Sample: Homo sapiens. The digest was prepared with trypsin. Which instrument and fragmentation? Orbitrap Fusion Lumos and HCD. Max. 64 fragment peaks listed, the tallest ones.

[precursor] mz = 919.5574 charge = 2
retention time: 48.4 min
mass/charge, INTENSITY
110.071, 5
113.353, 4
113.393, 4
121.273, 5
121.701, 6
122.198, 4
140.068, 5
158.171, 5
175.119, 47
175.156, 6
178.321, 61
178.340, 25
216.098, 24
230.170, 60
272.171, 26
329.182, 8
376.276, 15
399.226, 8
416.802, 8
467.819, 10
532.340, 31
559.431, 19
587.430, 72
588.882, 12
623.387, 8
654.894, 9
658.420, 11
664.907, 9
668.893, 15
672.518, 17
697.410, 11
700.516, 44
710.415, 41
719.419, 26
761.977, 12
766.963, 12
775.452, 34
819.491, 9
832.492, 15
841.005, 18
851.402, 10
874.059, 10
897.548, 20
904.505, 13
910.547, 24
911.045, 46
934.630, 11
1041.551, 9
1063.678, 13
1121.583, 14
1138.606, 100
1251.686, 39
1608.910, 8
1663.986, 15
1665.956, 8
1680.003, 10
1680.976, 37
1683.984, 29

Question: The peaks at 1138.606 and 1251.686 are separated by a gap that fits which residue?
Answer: Gap of 113.080 observed, consistent with residue mass 113.084 for leucine or isoleucine (L/I).

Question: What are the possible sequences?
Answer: (+229.16)-K(+229.16)LPHELC(+57.02)TLIR
Chance of being right: 99%

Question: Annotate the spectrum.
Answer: 175.119 -> y1, 775.452 -> y6, 904.505 -> y7, 1041.551 -> y8, 1138.606 -> y9, 1251.686 -> y10, 587.430 -> b1, 700.516 -> b2, 934.630 -> b4, 1063.678 -> b5, 532.340 -> b5 2+, 588.882 -> b6 2+, 668.893 -> b7 2+, 719.419 -> b8 2+, 1663.986 -> b10, 832.492 -> b10 2+, 1121.583 -> y9-NH3, 710.415 -> b8-H2O 2+, 766.963 -> b9-H2O 2+, 559.431 -> a1, 672.518 -> a2, 910.547 -> prec-H2O 2+, 911.045 -> prec-NH3 2+, 110.071 -> Imm-H, 230.170 -> cleaved tag